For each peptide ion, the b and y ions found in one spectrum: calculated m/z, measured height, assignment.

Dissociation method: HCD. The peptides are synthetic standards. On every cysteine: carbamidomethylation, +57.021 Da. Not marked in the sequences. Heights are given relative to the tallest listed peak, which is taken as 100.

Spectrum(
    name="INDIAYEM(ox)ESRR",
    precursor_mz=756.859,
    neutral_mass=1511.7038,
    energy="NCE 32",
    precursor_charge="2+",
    moz=[175.119, 228.134, 331.220, 343.161, 412.190, 418.252, 456.245, 527.282, 529.240, 547.295, 585.782, 643.296, 690.346, 694.330, 700.317, 819.388, 823.373, 986.436, 1057.473, 1338.599],
    relInt=[41, 16, 3, 100, 3, 20, 14, 9, 6, 4, 68, 10, 3, 7, 10, 6, 3, 5, 7, 5],
    assignment=["y1", "b2", "y2", "b3", "y6++", "y3", "b4", "b5", "y8++", "y4", "y9++", "y10++", "b6", "y5", "y11++", "b7", "y6", "y7", "y8", "b11"]
)

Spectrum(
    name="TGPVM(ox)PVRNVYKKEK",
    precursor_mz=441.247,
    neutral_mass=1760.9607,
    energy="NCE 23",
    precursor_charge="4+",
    moz=[147.113, 159.076, 256.129, 276.155, 348.208, 355.198, 404.250, 420.919, 469.931, 484.753, 502.954, 532.345, 532.814, 534.287, 535.304, 539.292, 554.312, 582.348, 630.875, 695.409, 704.392, 753.927],
    relInt=[1, 19, 1, 1, 1, 1, 1, 1, 2, 1, 6, 1, 1, 1, 100, 1, 44, 1, 6, 1, 5, 2],
    assignment=["y1", "b2", "b3", "y2", "y5++", "b4", "y3", "y10+++", "y11+++", "b9++", "y12+++", "y4", "y8++", "b10++", "y13+++", "b14+++", "y14+++", "y9++", "y10++", "y5", "y11++", "y12++"]
)

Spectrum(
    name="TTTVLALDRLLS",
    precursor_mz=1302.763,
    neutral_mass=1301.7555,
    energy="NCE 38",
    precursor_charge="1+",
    moz=[203.103, 304.150, 403.219, 488.319, 516.303, 587.340, 603.346, 700.424, 716.430, 787.467, 900.551, 971.552, 999.620, 1084.636, 1197.720, 1201.715],
    relInt=[9, 21, 34, 100, 13, 11, 8, 5, 6, 9, 4, 36, 4, 9, 13, 3],
    assignment=["b2", "b3", "b4", "y4", "b5", "b6", "y5", "b7", "y6", "y7", "y8", "b9", "y9", "b10", "b11", "y11"]
)

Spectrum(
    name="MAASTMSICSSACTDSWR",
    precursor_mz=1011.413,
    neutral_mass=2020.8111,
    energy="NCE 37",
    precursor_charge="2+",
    moz=[175.119, 203.085, 274.122, 361.154, 361.198, 448.230, 563.257, 824.336, 895.373, 982.405, 1069.437, 1229.467, 1342.551, 1429.583, 1560.624],
    relInt=[47, 38, 42, 10, 12, 100, 9, 13, 22, 25, 51, 86, 27, 52, 14],
    assignment=["y1", "b2", "b3", "b4", "y2", "y3", "y4", "y6", "y7", "y8", "y9", "y10", "y11", "y12", "y13"]
)

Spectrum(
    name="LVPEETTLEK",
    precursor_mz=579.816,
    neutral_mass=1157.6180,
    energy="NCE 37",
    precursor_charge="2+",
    moz=[147.113, 213.160, 276.155, 389.239, 473.740, 490.287, 591.335, 720.377, 849.420, 946.473],
    relInt=[38, 27, 31, 25, 100, 26, 36, 72, 90, 61],
    assignment=["y1", "b2", "y2", "y3", "y8++", "y4", "y5", "y6", "y7", "y8"]
)

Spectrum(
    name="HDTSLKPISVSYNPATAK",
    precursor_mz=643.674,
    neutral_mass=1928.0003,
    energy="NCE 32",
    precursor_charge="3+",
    moz=[147.113, 218.150, 253.093, 319.198, 341.680, 354.141, 382.701, 390.206, 426.217, 441.173, 446.748, 487.287, 490.264, 539.798, 554.257, 583.314, 601.330, 624.335, 664.846, 682.352, 688.383, 721.867, 764.394, 770.394, 779.405, 788.441, 805.912, 838.965, 851.426, 892.489, 896.478, 950.494, 979.521, 1037.526, 1078.589, 1150.610, 1165.621, 1247.663, 1328.684, 1375.758, 1442.727],
    relInt=[19, 21, 89, 27, 3, 18, 1, 47, 1, 22, 43, 68, 17, 13, 63, 12, 28, 29, 7, 51, 5, 28, 31, 7, 2, 2, 3, 13, 83, 5, 17, 30, 2, 100, 3, 14, 1, 34, 1, 1, 2],
    assignment=["y1", "y2", "b2", "y3", "b6++", "b3", "y7++", "b7++", "y8++", "b4", "b8++", "y5", "b9++", "b10++", "b5", "b11++", "y6", "y12++", "b12++", "b6", "y13++", "b13++", "y7", "b14++", "b7", "y15++", "b15++", "y16++", "y8", "b8", "y17++", "y9", "b9", "y10", "b10", "y11", "b11", "y12", "b12", "y13", "b13"]
)

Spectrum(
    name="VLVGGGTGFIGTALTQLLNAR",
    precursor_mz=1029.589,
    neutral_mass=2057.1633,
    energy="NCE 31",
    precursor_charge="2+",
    moz=[175.119, 213.160, 360.199, 473.283, 788.430, 788.446, 815.473, 901.514, 928.557, 999.595, 1157.664, 1270.748, 1417.816, 1474.838, 1746.950],
    relInt=[15, 38, 26, 13, 12, 12, 23, 12, 22, 16, 100, 45, 13, 17, 17],
    assignment=["y1", "b2", "y3", "y4", "b9", "y15++", "y7", "b10", "y8", "y9", "y11", "y12", "y13", "y14", "y18"]
)

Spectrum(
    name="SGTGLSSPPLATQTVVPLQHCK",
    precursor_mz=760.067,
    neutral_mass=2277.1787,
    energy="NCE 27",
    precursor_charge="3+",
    moz=[145.061, 147.113, 246.108, 303.130, 307.143, 391.703, 416.214, 441.237, 444.202, 490.771, 503.246, 541.295, 572.261, 590.278, 605.324, 655.848, 685.345, 687.331, 691.366, 747.909, 782.398, 796.435, 844.961, 881.466, 888.477, 897.468, 931.993, 968.505, 980.535, 988.535, 1017.046, 1069.552, 1081.582, 1197.611, 1209.641, 1298.659, 1310.688, 1381.726, 1494.810, 1591.862, 1593.848],
    relInt=[2, 1, 7, 11, 5, 12, 17, 5, 8, 1, 6, 2, 13, 5, 1, 2, 2, 1, 4, 1, 55, 7, 100, 17, 21, 2, 27, 3, 7, 4, 6, 1, 10, 1, 2, 1, 5, 2, 1, 1, 1],
    assignment=["b2", "y1", "b3", "b4", "y2", "y6++", "b5", "y7++", "y3", "y8++", "b6", "y9++", "y4", "b7", "y10++", "y11++", "y5", "b8", "y12++", "y13++", "y6", "y14++", "y15++", "y7", "y16++", "b10", "y17++", "b11", "y8", "y18++", "y19++", "b12", "y9", "b13", "y10", "b14", "y11", "y12", "y13", "y14", "b17"]
)

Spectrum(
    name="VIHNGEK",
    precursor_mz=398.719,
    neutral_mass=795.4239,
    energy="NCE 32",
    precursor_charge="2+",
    moz=[147.113, 213.160, 292.643, 333.177, 349.185, 350.219, 447.220, 584.279, 697.363],
    relInt=[47, 9, 68, 16, 22, 13, 53, 100, 26],
    assignment=["y1", "b2", "y5++", "y3", "y6++", "b3", "y4", "y5", "y6"]
)